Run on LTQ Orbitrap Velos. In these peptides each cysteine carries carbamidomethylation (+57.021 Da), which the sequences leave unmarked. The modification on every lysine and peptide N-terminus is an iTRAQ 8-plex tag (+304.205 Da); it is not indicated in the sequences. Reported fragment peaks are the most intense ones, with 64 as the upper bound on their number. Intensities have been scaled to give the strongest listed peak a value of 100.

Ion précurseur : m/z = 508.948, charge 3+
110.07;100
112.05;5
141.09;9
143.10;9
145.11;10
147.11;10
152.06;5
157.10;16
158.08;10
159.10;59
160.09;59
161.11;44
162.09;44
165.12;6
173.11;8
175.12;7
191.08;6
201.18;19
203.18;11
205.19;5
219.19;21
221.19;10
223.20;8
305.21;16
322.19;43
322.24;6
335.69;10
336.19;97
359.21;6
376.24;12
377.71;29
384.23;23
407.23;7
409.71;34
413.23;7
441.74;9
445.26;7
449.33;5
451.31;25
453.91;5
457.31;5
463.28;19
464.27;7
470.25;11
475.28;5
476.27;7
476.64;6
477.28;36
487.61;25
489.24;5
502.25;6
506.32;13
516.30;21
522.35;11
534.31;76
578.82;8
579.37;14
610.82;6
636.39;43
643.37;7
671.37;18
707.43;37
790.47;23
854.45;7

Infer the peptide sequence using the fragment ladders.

Neutral precursor mass: 1523.822 Da, from m/z 508.948 at charge 3+.

The y-ion series, read from the C-terminus, with a start of 19.018 (water plus a proton):
y1 451.31: +432.29 = K(+304.21)
y2 522.35: +71.04 = A
y3 579.37: +57.02 = G
y4 636.39: +57.02 = G
y5 707.43: +71.04 = A
Delta (MH+ - last y): 817.40 = a gap (residues unknown)

The b series is read from the N-terminus and starts from a proton (1.007):
b1 376.24: +375.23 = A with the terminal +304.21
b2 463.28: +87.04 = S
b3 534.31: +71.03 = A
b4 671.37: +137.06 = H

Joining the ladders at b 671.37 and y 707.43: 147.04 = M(+15.99)

The peptide comes out as ASAHM[Oxidation]AGGAK, calculated mass 1523.834 Da.

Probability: 0.99
Explained peaks: y1 451.31 | y2 522.35 | y3 579.37 | y4 636.39 | y5 707.43 | b1 376.24 | b2 463.28 | b3 534.31 | b4 671.37 | b4^2 336.19 | b5^2 409.71 | b8^2 502.25 | y6-64 790.47 | b2-18 445.26 | b3-18 516.30 | a3 506.32 | a4 643.37 | prec-64^3 487.61 | immonium H 110.07 | intact tag 305.21